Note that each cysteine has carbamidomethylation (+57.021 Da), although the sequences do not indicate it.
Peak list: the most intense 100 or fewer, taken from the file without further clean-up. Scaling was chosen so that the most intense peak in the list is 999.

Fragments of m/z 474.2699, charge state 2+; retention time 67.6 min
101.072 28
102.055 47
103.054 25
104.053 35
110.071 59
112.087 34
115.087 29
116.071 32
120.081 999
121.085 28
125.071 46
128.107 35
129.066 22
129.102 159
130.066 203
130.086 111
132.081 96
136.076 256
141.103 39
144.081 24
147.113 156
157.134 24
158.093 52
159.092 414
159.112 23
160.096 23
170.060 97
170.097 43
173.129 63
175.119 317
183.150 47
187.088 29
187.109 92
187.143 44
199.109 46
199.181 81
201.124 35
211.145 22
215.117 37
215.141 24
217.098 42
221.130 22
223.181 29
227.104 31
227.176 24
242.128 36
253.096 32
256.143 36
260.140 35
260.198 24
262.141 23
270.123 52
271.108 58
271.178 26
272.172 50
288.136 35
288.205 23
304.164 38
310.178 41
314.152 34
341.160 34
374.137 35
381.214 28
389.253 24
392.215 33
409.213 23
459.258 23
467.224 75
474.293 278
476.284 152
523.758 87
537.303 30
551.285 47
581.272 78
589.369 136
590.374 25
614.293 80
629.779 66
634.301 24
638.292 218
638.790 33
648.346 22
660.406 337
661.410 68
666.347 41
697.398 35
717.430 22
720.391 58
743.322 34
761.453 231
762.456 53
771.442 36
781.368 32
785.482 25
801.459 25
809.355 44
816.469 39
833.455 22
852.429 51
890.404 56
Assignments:
* 175.119 = y1 +R
* 288.205 = y2 +L
* 389.253 = y3 +T
* 476.284 = y4 +S
* 589.369 = y5 +I
* 660.406 = y6 +A
* 761.453 = y7 +T
* 288.136 = b2 +WT
* 158.093 = y1-NH3
* 271.178 = y2-NH3
* 459.258 = y4-NH3
* 270.123 = b2-H2O
* 341.160 = b3-H2O
* 260.140 = a2
* 112.087 = R-NH3 immonium
* 159.092 = W immonium
* 160.096 = W immonium+i
* 590.374 = y5+i
* 661.410 = y6+i
* 762.456 = y7+i
Best candidate: WTAISTLR
Estimated probability: 0.99
Could also be: none
PTMs: none
Molecular formula: C43H70N12O12
Theoretical neutral mass: 946.5236 Da
Error: +1.7 ppm
Share of listed intensity explained: 28%
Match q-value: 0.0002
Precursor neutral mass: 946.525 Da
Residues whose order the peaks leave open: none
Another precursor seems to contribute: FNDRFEFYER [z=3] - y2 304.164, y3 467.224, y4 614.293, b6 809.355, y6 890.404

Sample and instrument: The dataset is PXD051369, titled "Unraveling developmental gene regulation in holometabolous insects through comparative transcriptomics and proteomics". Species sampled: Bombyx mori. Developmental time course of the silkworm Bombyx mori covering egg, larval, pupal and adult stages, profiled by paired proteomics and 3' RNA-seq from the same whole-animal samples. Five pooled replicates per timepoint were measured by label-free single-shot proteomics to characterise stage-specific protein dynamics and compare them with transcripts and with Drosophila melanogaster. Conditions of this sample: material: whole animal; time: pupa, day 3 post-pupation; stage: pupa. The proteins underwent trypsin digestion. Note that the data were acquired on Orbitrap Exploris 480 with HCD fragmentation.